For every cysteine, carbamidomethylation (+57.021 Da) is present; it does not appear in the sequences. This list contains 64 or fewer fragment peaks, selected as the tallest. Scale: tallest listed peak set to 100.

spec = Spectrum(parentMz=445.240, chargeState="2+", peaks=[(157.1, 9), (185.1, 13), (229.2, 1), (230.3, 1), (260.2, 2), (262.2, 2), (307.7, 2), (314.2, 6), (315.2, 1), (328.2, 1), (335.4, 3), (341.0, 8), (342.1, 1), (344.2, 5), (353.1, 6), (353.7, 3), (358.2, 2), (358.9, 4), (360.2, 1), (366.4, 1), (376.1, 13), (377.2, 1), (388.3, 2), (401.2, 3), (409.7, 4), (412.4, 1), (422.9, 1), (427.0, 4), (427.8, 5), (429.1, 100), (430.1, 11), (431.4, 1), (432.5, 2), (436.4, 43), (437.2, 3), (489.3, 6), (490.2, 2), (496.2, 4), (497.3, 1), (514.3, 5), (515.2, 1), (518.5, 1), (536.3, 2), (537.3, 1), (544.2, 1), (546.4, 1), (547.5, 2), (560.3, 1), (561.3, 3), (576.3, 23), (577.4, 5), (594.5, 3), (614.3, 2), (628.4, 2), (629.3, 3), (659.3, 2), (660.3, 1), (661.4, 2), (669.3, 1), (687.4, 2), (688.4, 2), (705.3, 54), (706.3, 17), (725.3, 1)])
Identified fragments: 705.3 -> y6+, 436.4 -> precursor-H2O++, 576.3 -> y5+, 706.3 -> y6+ M+1, 185.1 -> b2+, 376.1 -> y3+, 157.1 -> a2+ or y1-H2O+, 353.1 -> y6++, 489.3 -> y4+, 314.2 -> b3+, 577.4 -> y5+ M+1, 514.3 -> b5+, 409.7 -> y7++, 496.2 -> b5-H2O+, 401.2 -> b4+, 490.2 -> y4+ M+1, 628.4 -> b6+, 358.2 -> y3-H2O+, 377.2 -> y3+ M+1, 515.2 -> b5+ M+1, 497.3 -> b5-H2O+ M+1
Candidate: ALESLNSR (99%)
Molecular formula: C36H64N12O14
Theoretical neutral mass: 888.4665 Da
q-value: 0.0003
Neutral mass: 888.465 Da

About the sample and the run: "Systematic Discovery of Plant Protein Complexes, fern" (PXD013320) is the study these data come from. The sample under study is from Ceratopteris richardii. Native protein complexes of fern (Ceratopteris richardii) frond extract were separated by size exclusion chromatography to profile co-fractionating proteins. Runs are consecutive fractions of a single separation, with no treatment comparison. Experimental condition: run type: fraction series; material: frond extract; extract: native extract, size exclusion chromatography. The enzyme used for digestion was trypsin. The data come from Orbitrap Fusion. The fragment scans are low resolution (about ±0.5 m/z).